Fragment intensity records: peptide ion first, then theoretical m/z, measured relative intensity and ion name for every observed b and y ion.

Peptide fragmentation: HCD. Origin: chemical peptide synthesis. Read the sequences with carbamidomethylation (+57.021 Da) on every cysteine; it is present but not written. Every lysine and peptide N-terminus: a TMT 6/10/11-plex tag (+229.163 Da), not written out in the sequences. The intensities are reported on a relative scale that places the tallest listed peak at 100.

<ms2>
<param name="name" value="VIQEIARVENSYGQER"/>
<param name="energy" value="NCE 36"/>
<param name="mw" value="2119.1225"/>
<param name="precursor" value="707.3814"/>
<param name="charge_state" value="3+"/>
<peak_mz>175.119 304.162 329.239 442.323 489.242 520.327 569.861 570.381 619.300 634.382 652.305 654.818 691.404 699.424 711.360 734.920 739.337 775.882 812.508 816.451 839.911 844.962 853.380 883.545 896.453 908.991 973.513 1081.491 1791.898</peak_mz>
<rel_int>100 6 52 24 14 28 3 33 3 24 13 4 22 87 39 33 18 6 25 17 17 28 35 15 49 27 46 32 3</rel_int>
<assignment>"y1" "y2" "b1" "b2" "y4" "b7^2" "b8^2" "b3" "y10^2" "b9^2" "y5" "y11^2" "b10^2" "b4" "y12^2" "b11^2" "y6" "y13^2" "b5" "b12^2" "y14^2" "b13^2" "y7" "b6" "y15^2" "b14^2" "b15^2" "y9" "y15"</assignment>
</ms2>

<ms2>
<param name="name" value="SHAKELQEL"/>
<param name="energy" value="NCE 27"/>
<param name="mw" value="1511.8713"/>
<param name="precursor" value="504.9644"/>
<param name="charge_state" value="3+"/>
<peak_mz>132.102 227.634 261.145 263.153 389.203 441.782 454.261 506.303 562.845 626.874 691.396</peak_mz>
<rel_int>15 5 10 3 10 26 10 56 100 97 36</rel_int>
<assignment>"y1" "b2^2" "y2" "b3^2" "y3" "b4^2" "b2" "b5^2" "b6^2" "b7^2" "b8^2"</assignment>
</ms2>

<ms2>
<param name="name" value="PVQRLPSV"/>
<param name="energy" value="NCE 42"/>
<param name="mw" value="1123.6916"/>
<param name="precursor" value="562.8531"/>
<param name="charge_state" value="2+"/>
<peak_mz>118.086 205.118 302.171 327.223 355.729 412.271 415.255 426.291 460.798 504.314 699.415 710.451 798.483</peak_mz>
<rel_int>4 13 48 3 100 8 22 84 6 12 12 4 12</rel_int>
<assignment>"y1" "y2" "y3" "b1" "b4^2" "b5^2" "y4" "b2" "b6^2" "b7^2" "y6" "b4" "y7"</assignment>
</ms2>

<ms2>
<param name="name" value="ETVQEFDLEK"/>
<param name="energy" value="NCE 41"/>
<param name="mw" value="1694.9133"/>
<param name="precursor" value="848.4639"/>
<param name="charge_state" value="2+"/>
<peak_mz>359.213 376.276 460.260 505.318 559.329 618.402 687.387 733.429 816.430 880.498 963.498 1009.540 1078.525 1137.599 1191.609 1236.667 1320.652 1337.715</peak_mz>
<rel_int>95 57 100 25 45 40 43 11 27 10 6 6 28 3 2 2 2 2</rel_int>
<assignment>"b1" "y1" "b2" "y2" "b3" "y3" "b4" "y4" "b5" "y5" "b6" "y6" "b7" "y7" "b8" "y8" "b9" "y9"</assignment>
</ms2>

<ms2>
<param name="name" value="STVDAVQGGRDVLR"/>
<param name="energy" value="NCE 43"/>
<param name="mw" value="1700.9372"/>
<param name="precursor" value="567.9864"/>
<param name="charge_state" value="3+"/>
<peak_mz>175.119 288.203 317.202 358.214 386.725 387.271 418.250 450.754 500.288 502.298 517.318 535.807 593.320 600.830 632.345 642.855 658.344 693.378 703.382 707.878 764.420 772.442 802.451 900.501 930.509 1070.607 1185.633</peak_mz>
<rel_int>60 7 10 1 3 34 20 2 2 9 16 44 4 2 100 3 24 5 46 5 6 6 9 2 2 1 2</rel_int>
<assignment>"y1" "y2" "b1" "y6^2" "y7^2" "y3" "b2" "y8^2" "y9^2" "y4" "b3" "y10^2" "y11^2" "b10^2" "b4" "y12^2" "b11^2" "y13^2" "b5" "b12^2" "b13^2" "y7" "b6" "y8" "b7" "y10" "y11"</assignment>
</ms2>

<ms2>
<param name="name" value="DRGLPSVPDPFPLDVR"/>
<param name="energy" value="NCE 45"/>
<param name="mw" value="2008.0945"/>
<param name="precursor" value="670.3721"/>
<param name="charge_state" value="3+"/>
<peak_mz>175.119 251.153 274.187 279.664 300.179 336.206 345.197 384.732 389.214 428.248 477.782 501.298 502.298 526.309 558.320 583.822 599.351 632.348 671.404 746.420 768.457 843.472 855.489 954.557 1166.637</peak_mz>
<rel_int>34 5 100 6 2 5 5 7 4 17 4 4 4 1 3 12 22 1 6 5 2 35 11 3 6</rel_int>
<assignment>"y1" "b2^2" "y2" "b3^2" "y5^2" "b4^2" "b1" "b5^2" "y3" "b6^2" "b7^2" "b2" "y4" "b8^2" "b3" "b9^2" "y5" "b10^2" "b4" "y6" "b5" "y7" "b6" "b7" "b9"</assignment>
</ms2>